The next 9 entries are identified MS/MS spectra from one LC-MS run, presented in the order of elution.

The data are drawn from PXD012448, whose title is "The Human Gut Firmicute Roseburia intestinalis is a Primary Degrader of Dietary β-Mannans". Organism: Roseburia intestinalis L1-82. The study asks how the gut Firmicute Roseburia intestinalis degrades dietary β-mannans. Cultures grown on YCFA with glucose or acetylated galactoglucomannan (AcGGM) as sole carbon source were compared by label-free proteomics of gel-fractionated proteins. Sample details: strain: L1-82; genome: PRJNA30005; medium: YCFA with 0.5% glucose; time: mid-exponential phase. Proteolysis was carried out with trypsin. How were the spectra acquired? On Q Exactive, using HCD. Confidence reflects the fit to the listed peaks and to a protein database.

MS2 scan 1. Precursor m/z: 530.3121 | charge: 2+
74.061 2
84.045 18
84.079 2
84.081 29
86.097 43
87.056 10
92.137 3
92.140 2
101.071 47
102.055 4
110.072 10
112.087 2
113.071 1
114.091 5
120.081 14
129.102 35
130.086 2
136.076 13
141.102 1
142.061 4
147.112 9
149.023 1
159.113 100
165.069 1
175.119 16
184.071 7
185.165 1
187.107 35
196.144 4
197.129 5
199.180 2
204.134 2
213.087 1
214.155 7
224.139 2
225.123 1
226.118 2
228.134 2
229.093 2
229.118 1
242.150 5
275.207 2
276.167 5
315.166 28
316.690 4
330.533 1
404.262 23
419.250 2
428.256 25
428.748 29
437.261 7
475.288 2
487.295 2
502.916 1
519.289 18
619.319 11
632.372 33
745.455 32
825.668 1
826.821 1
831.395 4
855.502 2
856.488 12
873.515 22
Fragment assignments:
* 175.12 = y1
* 276.17 = y2
* 404.26 = y3
* 519.29 = y4
* 632.37 = y5
* 316.69 = y5(2+)
* 745.46 = y6
* 873.52 = y7
* 437.26 = y7(2+)
* 187.11 = b2
* 315.17 = b3
* 855.50 = y7-18
* 856.49 = y7-17
* 428.75 = y7-17(2+)
* 159.11 = a2
* 214.16 = int(QL-28)
* 228.13 = int(VQ)
* 229.12 = int(LD)
* 242.15 = int(QL)
* 74.06 = Imm-T
* 84.05 = Imm-Q-17
* 84.08 = Imm-K-17
* 86.10 = Imm-L/I
* 101.07 = Imm-Q
* 112.09 = Imm-R-17
Plausible peptides:
#1 SVQLLDKTR - 99%
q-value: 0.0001

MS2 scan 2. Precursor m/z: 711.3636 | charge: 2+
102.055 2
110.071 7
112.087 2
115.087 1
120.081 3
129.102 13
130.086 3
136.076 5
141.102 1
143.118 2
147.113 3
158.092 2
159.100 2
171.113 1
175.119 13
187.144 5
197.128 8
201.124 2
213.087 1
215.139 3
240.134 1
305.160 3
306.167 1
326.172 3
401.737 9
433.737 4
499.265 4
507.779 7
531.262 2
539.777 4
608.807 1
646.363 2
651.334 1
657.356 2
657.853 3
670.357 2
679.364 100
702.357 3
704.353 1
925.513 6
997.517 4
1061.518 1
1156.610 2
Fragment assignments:
* 175.12 = y1
* 433.74 = y6(2+)
* 539.78 = y8(2+)
* 215.14 = b2
* 158.09 = y1-17
* 305.16 = y2-17
* 646.36 = y5-64
* 401.74 = y6-64(2+)
* 1061.52 = y8-17
* 507.78 = y8-64(2+)
* 531.26 = y8-17(2+)
* 197.13 = b2-18
* 326.17 = b3-18
* 187.14 = a2
* 679.36 = prec-64(2+)
* 702.36 = prec-18(2+)
* 102.06 = Imm-E
* 112.09 = Imm-R-17
* 120.08 = Imm-F
Plausible peptides:
#1 ITEPDRQIM[Oxidation]FR - 90%
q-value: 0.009

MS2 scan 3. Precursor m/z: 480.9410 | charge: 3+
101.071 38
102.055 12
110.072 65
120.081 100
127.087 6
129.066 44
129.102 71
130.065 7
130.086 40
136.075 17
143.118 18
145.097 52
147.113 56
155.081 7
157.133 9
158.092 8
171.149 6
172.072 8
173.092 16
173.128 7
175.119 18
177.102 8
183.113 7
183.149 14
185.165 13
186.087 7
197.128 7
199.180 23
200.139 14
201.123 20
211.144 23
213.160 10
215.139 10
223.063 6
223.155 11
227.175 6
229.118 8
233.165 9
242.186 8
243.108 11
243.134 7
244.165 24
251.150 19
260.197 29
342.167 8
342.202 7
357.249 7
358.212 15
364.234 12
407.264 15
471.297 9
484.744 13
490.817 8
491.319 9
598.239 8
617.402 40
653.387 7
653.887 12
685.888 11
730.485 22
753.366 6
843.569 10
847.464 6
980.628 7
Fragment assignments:
* 147.11 = y1
* 260.20 = y2
* 407.26 = y3
* 617.40 = y5
* 730.49 = y6
* 843.57 = y7
* 980.63 = y8
* 490.82 = y8(2+)
* 129.07 = b2
* 243.11 = b3
* 598.24 = b6
* 129.10 = y1-18
* 130.09 = y1-17
* 242.19 = y2-18
* 101.07 = a2
* 158.09 = int(NA-28)
* 172.07 = int(GN)
* 183.15 = int(LP-28)
* 186.09 = int(NA)
* 199.18 = int(IL-28)
* 211.14 = int(LP)
* 223.16 = int(HI-28)
* 227.18 = int(IL)
* 251.15 = int(HI)
* 358.21 = int(PLF)
* 364.23 = int(HIL)
* 471.30 = int(LPLF)
* 110.07 = Imm-H
* 120.08 = Imm-F
* 491.32 = y8(2+) M+1
Plausible peptides:
#1 AGNAM[Oxidation]HILPLFLK - 99%
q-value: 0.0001

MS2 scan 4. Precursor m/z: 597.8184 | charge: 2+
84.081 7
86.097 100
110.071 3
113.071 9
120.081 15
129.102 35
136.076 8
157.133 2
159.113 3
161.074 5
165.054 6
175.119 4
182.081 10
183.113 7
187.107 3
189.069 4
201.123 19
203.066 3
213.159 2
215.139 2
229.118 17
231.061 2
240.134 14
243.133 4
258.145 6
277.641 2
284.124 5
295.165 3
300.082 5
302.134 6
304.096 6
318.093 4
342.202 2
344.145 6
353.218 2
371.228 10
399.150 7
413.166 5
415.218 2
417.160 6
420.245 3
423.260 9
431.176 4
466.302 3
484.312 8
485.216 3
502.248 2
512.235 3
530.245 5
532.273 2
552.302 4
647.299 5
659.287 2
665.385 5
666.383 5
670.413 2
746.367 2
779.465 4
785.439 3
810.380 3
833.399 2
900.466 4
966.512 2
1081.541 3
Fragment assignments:
* 182.08 = y1
* 295.17 = y2
* 423.26 = y3
* 552.30 = y4
* 665.39 = y5
* 966.51 = y8
* 1081.54 = y9
* 229.12 = b2
* 344.15 = b3
* 431.18 = b4
* 530.25 = b5
* 900.47 = b8
* 532.27 = y9-18(2+)
* 413.17 = b4-18
* 512.24 = b5-18
* 201.12 = a2
* 502.25 = a5
* 159.11 = int(SV-28)
* 187.11 = int(SV)
* 203.07 = int(DS)
* 213.16 = int(VI)
* 215.14 = int(IE-28)
* 231.06 = int(DD)
* 240.13 = int(EK-18)
* 243.13 = int(IE)
* 258.15 = int(EK)
* 284.12 = int(DSV-18)
* 300.08 = int(DDS-18)
* 302.13 = int(DSV)
* 318.09 = int(DDS)
* 342.20 = int(VIE)
* 353.22 = int(IEK-18)
* 371.23 = int(IEK)
* 415.22 = int(DSVI)
* 417.16 = int(DDSV)
* 484.31 = int(IEKL)
* 84.08 = Imm-K-17
* 86.10 = Imm-L/I
* 136.08 = Imm-Y
Plausible peptides:
#1 IDDSVIEKLY - 99%
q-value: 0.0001
Probably mixed in: HLM[Oxidation]SPLDFSVDELDR (3+, m/z 597.29): y1 175.12, b4 485.22, y5 647.30, y6 746.37, b7 810.38, y7 833.40

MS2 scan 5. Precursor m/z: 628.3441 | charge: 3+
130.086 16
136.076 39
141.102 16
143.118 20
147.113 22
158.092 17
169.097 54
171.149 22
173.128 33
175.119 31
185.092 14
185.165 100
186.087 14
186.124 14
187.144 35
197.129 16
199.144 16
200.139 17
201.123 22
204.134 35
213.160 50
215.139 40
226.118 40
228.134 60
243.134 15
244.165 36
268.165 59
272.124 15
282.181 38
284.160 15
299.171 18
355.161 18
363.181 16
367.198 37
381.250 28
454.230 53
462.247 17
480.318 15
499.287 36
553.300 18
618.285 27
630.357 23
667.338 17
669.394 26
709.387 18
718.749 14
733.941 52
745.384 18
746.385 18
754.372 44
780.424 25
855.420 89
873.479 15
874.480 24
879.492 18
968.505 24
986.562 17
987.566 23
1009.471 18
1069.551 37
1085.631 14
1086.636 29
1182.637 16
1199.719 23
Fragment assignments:
* 147.11 = y1
* 204.13 = y2
* 367.20 = y3
* 454.23 = y4
* 553.30 = y5
* 667.34 = y6
* 754.37 = y7
* 855.42 = y8
* 968.51 = y9
* 1069.55 = y10
* 1182.64 = y11
* 228.13 = b3
* 299.17 = b4
* 130.09 = y1-17
* 186.12 = y2-18
* 200.14 = a3
* 136.08 = Imm-Y
Plausible peptides:
#1 GGIATTSILTITSNVSYGK - 99%
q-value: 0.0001

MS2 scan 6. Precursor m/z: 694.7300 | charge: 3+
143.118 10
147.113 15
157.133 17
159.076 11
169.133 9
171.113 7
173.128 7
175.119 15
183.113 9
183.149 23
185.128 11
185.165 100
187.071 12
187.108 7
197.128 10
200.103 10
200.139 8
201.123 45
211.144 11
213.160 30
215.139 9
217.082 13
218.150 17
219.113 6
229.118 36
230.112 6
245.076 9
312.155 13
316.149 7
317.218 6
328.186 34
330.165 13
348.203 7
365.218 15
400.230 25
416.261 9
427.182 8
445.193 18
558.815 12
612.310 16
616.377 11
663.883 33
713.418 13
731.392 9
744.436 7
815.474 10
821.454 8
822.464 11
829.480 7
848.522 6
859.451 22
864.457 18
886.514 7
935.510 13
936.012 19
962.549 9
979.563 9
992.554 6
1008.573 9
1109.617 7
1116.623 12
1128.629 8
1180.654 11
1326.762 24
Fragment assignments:
* 147.11 = y1
* 218.15 = y2
* 365.22 = y3
* 183.11 = y3(2+)
* 848.52 = y7
* 979.56 = y8
* 1116.62 = y9
* 558.82 = y9(2+)
* 1326.76 = y11
* 663.88 = y11(2+)
* 713.42 = y12(2+)
* 821.45 = y14(2+)
* 935.51 = y16(2+)
* 213.16 = b2
* 328.19 = b3
* 200.14 = y2-18
* 201.12 = y2-17
* 185.17 = a2
* 169.13 = int(VP-28)
* 183.15 = int(PI-28)
* 197.13 = int(VP)
* 211.14 = int(PI)
* 215.14 = int(LT)
* 217.08 = int(TD)
* 219.11 = int(FA)
* 229.12 = int(ID)
* 312.16 = int(DVP)
* 316.15 = int(TDV)
* 330.17 = int(DLT)
* 348.20 = int(PIH)
* 445.19 = int(DLTD)
* 936.01 = y16(2+) M+1
Plausible peptides:
#1 VIDLTDVPIHMKEILFAK - 99%
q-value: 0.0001

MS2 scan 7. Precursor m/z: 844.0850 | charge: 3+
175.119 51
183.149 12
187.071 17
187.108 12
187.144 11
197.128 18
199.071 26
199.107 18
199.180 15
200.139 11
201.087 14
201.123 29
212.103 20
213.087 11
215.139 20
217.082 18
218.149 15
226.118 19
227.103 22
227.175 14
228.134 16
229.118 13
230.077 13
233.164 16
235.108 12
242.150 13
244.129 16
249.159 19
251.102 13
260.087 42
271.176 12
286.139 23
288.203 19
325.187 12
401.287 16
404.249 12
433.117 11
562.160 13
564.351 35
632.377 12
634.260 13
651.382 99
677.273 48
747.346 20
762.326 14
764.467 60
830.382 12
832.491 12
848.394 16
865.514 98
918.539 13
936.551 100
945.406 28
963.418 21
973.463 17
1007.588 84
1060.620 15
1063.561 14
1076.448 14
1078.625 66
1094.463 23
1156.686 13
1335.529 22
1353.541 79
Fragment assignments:
* 175.12 = y1
* 288.20 = y2
* 401.29 = y3
* 564.35 = y4
* 651.38 = y5
* 764.47 = y6
* 865.51 = y7
* 936.55 = y8
* 1007.59 = y9
* 1078.63 = y10
* 187.07 = b2
* 634.26 = b5
* 747.35 = b6
* 848.39 = b7
* 963.42 = b8
* 1094.46 = b9
* 1353.54 = b12
* 677.27 = b12(2+)
* 762.33 = b14(2+)
* 271.18 = y2-17
* 918.54 = y8-18
* 1060.62 = y10-18
* 830.38 = b7-18
* 945.41 = b8-18
* 1076.45 = b9-18
* 1335.53 = b12-18
* 187.14 = int(LT-28)
* 197.13 = int(LT-18)
* 199.07 = int(TD-18)
* 199.18 = int(II-28)
* 201.12 = int(LS)
* 215.14 = int(LT)
* 217.08 = int(TD)
* 226.12 = int(AAT-18)
* 227.18 = int(II)
* 242.15 = int(VAA)
* 244.13 = int(AAT)
* 251.10 = int(SY)
* 260.09 = int(SGD)
* 286.14 = int(DVA)
Plausible peptides:
#1 EGFYHLTDMSGDVAAATLSYIIR - 99%
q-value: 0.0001

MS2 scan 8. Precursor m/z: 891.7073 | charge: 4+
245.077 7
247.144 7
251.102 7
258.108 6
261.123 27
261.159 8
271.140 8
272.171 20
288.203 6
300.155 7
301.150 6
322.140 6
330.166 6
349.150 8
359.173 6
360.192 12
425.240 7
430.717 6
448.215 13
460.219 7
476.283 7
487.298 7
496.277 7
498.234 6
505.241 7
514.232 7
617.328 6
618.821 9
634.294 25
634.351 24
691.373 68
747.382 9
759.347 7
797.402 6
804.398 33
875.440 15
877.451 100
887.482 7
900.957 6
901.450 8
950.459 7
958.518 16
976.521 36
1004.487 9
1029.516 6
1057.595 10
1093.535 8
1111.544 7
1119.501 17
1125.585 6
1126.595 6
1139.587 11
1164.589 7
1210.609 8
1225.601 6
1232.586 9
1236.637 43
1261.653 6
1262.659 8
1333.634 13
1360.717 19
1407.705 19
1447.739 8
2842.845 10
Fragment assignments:
* 476.28 = y4
* 634.35 = y6
* 691.37 = y7
* 877.45 = y8
* 976.52 = y9
* 1139.59 = y10
* 1236.64 = y11
* 618.82 = y11(2+)
* 1407.71 = y13
* 349.15 = b3
* 505.24 = b5
* 1261.65 = b12
* 1360.72 = b13
* 1029.52 = b19(2+)
* 1164.59 = b22(2+)
* 617.33 = y6-17
* 430.72 = y8-17(2+)
* 958.52 = y9-18
* 1093.54 = y20-18(2+)
* 797.40 = b15-17(2+)
* 247.14 = int(FV)
* 251.10 = int(SY)
* 261.12 = int(PY)
* 271.14 = int(VGN)
* 301.15 = int(ATQ)
* 322.14 = int(SYA)
* 360.19 = int(PYV)
* 1262.66 = b12 M+1
Plausible peptides:
#1 YGQGVSDVRVSLVSYATQFVGNPYVWGGTSLTR - 90%
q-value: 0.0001

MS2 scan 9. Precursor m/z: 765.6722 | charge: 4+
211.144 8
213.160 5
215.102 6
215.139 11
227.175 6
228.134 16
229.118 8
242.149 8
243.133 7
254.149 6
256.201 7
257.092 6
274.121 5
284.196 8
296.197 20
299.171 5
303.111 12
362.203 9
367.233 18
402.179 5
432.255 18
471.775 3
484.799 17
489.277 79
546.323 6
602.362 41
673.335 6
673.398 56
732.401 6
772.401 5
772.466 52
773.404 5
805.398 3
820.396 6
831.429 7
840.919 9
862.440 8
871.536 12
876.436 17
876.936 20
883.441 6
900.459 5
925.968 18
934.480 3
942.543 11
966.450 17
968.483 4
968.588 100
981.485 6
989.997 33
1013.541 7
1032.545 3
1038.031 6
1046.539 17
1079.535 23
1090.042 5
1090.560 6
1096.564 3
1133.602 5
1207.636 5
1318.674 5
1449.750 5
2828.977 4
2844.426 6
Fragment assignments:
* 432.26 = y4
* 489.28 = y5
* 602.36 = y6
* 673.40 = y7
* 772.47 = y8
* 871.54 = y9
* 968.59 = y10
* 484.80 = y10(2+)
* 215.10 = b2
* 966.45 = b9
* 1079.54 = b10
* 1207.64 = b11
* 1449.75 = b13
* 805.40 = b14(2+)
* 840.92 = b15(2+)
* 876.44 = b16(2+)
* 925.97 = b17(2+)
* 990.00 = b18(2+)
* 1046.54 = b19(2+)
* 981.49 = b18-17(2+)
* 1038.03 = b19-17(2+)
* 211.14 = int(IP)
* 213.16 = int(VL)
* 215.14 = int(TL)
* 228.13 = int(VQ)
* 229.12 = int(LD)
* 242.15 = int(QI)
* 243.13 = int(EI)
* 274.12 = int(IC[Carbamidomethyl])
* 284.20 = int(VAI)
* 296.20 = int(PVV)
* 299.17 = int(AVQ)
* 303.11 = int(C[Carbamidomethyl]AA)
* 367.23 = int(PVVA)
* 402.18 = int(C[Carbamidomethyl]AAV)
* 876.94 = b16(2+) M+1
Plausible peptides:
#1 DVGTLDHEVLKEIC[Carbamidomethyl]AAVQIPVVAIGGISR - 99%
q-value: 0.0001